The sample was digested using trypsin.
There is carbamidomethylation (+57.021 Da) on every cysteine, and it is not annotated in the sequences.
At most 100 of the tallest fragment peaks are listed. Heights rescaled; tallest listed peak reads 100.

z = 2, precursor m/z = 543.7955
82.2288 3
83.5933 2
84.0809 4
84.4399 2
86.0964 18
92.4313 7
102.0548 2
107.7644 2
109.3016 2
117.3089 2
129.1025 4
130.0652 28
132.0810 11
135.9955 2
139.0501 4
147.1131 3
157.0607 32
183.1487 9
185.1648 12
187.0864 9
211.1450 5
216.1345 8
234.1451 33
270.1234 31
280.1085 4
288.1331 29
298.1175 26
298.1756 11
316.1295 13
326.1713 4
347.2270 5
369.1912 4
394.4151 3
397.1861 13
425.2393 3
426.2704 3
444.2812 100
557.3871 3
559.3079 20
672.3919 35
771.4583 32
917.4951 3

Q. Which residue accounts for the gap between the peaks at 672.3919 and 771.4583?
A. Subtraction gives 99.0664, which matches the residue mass of valine (V) (99.0684).

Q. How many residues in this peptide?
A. Its length is 9 residues.

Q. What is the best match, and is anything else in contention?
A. EWVLDPLSK (prob. 0.99)

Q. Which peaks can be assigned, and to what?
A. 84.0809 (imm. K-NH3), 86.0964 (imm. L/I), 102.0548 (a1), 129.1025 (y1-H2O), 147.1131 (y1), 183.1487 (internal-PL-CO), 211.1450 (internal-PL), 216.1345 (y2-H2O), 234.1451 (y2), 288.1331 (a2), 298.1175 (b2-H2O), 298.1756 (internal-PLS), 316.1295 (b2), 326.1713 (internal-LDP), 347.2270 (y3), 397.1861 (b3-H2O), 425.2393 (internal-VLDP), 426.2704 (y4-H2O), 444.2812 (y4), 559.3079 (y5), 672.3919 (y6), 771.4583 (y7)